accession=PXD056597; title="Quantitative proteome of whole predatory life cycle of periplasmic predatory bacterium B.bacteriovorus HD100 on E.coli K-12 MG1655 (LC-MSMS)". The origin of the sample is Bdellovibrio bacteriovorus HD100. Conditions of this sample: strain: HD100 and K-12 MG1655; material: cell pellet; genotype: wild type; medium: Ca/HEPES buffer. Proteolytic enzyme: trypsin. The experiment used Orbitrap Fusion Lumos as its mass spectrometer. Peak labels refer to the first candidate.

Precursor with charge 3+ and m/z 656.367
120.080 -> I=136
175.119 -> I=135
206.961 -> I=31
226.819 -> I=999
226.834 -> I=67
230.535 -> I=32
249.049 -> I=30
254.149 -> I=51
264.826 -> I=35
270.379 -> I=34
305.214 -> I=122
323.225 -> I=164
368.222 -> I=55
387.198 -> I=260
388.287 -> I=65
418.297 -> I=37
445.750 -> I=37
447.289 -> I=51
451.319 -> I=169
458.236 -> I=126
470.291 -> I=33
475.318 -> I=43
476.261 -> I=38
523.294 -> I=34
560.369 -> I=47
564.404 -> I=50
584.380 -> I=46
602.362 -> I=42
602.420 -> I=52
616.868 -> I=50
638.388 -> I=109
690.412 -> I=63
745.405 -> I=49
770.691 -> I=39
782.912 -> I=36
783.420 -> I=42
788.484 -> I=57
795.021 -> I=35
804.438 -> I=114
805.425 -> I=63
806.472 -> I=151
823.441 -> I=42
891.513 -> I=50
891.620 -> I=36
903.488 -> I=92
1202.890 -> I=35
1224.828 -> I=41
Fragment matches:
y(1) 175.119
y(5) 602.362
y(8) 903.488
b(4) 690.412
F immonium 120.080
intact tag 305.214
Assignment: [TMTpro]-SLGQNFLVSDTVINR (prob. 0.90)
Mods: a TMTpro tag on the N-terminus; Matched intensity: 14%; Bond coverage: 4 of 14; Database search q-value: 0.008; Source protein: Ribosomal RNA small subunit methyltransferase A (rsmA, Q6MQ47); Location: 22-36; Organism: Bdellovibrio bacteriovorus; Order not fixed by the main ion series: S1-Q4, N5-L7, V8-D10, T11-N14